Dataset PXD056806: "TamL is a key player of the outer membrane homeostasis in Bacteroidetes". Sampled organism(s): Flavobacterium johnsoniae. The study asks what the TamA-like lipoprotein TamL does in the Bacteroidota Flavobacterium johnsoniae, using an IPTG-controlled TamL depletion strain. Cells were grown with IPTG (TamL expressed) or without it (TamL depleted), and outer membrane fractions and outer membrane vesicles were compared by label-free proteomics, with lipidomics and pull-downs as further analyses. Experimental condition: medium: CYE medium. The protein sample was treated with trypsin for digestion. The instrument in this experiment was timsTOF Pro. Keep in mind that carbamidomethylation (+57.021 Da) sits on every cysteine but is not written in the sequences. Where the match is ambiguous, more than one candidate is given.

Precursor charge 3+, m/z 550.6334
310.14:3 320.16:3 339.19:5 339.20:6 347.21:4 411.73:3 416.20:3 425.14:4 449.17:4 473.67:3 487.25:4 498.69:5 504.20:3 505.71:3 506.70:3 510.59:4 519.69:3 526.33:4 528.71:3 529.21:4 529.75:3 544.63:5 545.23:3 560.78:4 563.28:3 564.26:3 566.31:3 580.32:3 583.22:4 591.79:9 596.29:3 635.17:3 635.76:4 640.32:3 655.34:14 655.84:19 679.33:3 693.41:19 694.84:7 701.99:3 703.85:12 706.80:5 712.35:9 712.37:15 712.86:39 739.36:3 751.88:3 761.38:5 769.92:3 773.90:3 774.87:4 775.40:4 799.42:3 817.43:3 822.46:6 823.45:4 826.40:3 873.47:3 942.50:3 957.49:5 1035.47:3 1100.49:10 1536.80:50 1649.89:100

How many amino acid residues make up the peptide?
Residues: 13.

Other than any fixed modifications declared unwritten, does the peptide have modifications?
No, there is none to report.

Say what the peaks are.
580.32: y4; 693.41: y5 +L; 347.21: y5++; 411.73: y6++ +E; 655.34: y10++; 712.37: y11++ +N; 1536.80: y12 +L; 957.49: b8; 563.28: y4-NH3; 703.85: y11-NH3++; 544.63: precursor-H2O+++; 1649.89: precursor; 655.84: y10++ M+1

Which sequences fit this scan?
* LLNKTEEELNRYK [99%]

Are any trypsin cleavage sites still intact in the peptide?
Missed sites: 2, after K4 and R11.